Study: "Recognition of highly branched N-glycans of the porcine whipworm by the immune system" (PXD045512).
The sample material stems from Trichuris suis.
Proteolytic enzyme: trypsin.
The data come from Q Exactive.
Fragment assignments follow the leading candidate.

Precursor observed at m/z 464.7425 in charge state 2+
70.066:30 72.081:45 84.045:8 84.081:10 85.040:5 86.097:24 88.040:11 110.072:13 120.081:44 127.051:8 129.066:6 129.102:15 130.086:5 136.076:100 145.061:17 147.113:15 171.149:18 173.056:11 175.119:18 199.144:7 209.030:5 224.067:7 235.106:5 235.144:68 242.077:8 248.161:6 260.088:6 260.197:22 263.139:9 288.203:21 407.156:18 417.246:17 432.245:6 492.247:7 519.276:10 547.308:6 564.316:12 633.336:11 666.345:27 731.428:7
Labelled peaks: 147.113 y(1) | 260.197 y(2) | 432.245 y(4) | 519.276 y(5) | 666.345 y(6) | 263.139 b(2) | 129.102 y(1)-H2O | 130.086 y(1)-NH3 | 235.144 a(2) | 127.051 internal SG-H2O | 145.061 internal SG | 173.056 internal GD | 235.106 internal FS | 242.077 internal SGD-H2O | 260.088 internal SGD | 407.156 internal FSGD | 72.081 imm V | 84.081 imm K-NH3 | 86.097 imm L/I | 88.040 imm D | 120.081 imm F | 136.076 imm Y
Rank 1: YVFSGDIK (99%)
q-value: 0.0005
From protein: FAS1 domain-containing protein (M513_02643, A0A085NNM4)
Organism: Trichuris suis
Precursor neutral mass: 927.470 Da